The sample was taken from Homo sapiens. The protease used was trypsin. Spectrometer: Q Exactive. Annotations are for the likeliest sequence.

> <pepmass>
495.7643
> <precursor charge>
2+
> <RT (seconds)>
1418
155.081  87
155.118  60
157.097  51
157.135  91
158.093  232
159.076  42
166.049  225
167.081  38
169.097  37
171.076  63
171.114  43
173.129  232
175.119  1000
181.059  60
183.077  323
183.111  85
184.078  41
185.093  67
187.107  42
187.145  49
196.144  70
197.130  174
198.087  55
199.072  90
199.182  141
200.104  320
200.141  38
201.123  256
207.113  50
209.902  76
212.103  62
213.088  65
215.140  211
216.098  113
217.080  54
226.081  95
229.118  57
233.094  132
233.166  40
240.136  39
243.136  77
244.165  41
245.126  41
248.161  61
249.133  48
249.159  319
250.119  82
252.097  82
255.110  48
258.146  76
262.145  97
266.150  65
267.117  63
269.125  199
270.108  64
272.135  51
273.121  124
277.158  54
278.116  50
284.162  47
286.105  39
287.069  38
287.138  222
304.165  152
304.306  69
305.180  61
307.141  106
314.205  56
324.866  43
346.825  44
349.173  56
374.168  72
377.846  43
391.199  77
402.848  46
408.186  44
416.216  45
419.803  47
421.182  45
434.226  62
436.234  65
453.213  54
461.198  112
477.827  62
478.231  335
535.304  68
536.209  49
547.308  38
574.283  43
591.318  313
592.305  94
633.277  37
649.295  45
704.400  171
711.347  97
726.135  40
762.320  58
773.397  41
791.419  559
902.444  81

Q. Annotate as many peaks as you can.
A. 175.12 -> y1 +R, 391.20 -> y3 +TD, 478.23 -> y4 +S, 591.32 -> y5 +L, 704.40 -> y6 +L, 791.42 -> y7 +S, 200.10 -> b2 +AQ, 287.14 -> b3 +S, 158.09 -> y1-NH3, 272.14 -> y2-H2O, 273.12 -> y2-NH3, 374.17 -> y3-NH3, 461.20 -> y4-NH3, 574.28 -> y5-NH3, 183.08 -> b2-NH3, 269.13 -> b3-H2O, 270.11 -> b3-NH3, 173.13 -> internal SL-CO, 201.12 -> internal SL, 216.10 -> internal QS

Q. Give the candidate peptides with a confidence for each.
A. AQSLLSTDR
Estimated probability: 99%

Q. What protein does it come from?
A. 26S proteasome non-ATPase regulatory subunit 11 (PSMD11, O00231), residues 12 to 20.

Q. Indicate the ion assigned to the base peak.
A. The ion y1 accounts for m/z 175.119: the last residue (R), charge 1+.

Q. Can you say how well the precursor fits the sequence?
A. Calc. m/z 495.7644, error -0.1 ppm.